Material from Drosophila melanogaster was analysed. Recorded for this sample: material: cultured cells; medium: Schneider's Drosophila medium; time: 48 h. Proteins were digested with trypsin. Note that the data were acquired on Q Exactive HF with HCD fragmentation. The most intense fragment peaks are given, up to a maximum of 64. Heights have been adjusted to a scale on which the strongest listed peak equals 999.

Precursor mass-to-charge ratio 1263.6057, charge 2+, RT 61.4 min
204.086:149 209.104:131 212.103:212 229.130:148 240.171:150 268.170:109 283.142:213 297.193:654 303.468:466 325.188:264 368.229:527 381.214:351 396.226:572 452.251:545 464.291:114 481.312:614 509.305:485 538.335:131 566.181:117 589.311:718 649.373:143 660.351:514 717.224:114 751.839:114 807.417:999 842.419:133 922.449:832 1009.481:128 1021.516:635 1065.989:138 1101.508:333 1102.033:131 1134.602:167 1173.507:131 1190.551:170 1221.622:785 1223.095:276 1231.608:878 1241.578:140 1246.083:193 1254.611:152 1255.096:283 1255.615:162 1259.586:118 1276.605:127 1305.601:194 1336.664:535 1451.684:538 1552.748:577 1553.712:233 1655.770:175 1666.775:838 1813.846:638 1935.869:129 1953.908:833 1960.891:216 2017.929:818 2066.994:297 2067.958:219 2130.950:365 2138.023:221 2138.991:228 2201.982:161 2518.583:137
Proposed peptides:
#1 GPGIALGM[+15.9949]FNTDDSIVDFAHASFK (prob. 0.99)
PTMs: oxidation on M8
Monoisotopic mass: 2525.1897 Da
Cleavages seen: 19 of 23
Stretches of unproven order: G1-G3, S22-K24
Ions assigned:
* 807.417 = y7
* 1231.608 = parent-CH4SO++
* 1666.775 = y15
* 1953.908 = y18-CH4SO
* 922.449 = y8
* 2017.929 = y18
* 1221.622 = y11
* 589.311 = y5
* 297.193 = a4
* 1813.846 = y16
* 1021.516 = y9
* 481.312 = a6
* 1552.748 = y14
* 396.226 = b5
* 452.251 = y4
* 1451.684 = y13
* 1336.664 = y12
* 368.229 = a5
* 660.351 = y6
* 509.305 = b6
* 2130.950 = y19
* 381.214 = y3
* 1101.508 = y20++
* 2066.994 = y19-CH4SO
* 1255.096 = parent-NH3++
* 325.188 = b4
* 2138.023 = y20-CH4SO
* 1960.891 = y17
* 212.103 = b3
* 1305.601 = b13
* 1190.551 = b12
* 1134.602 = y10
* 2201.982 = y20
* 1254.611 = parent-H2O++
* 649.373 = b8-CH4SO
* 1241.578 = b13-CH4SO
* 1065.989 = y19++
* 842.419 = b9-H2O
* 209.104 = int(AH)
* 1173.507 = b12-NH3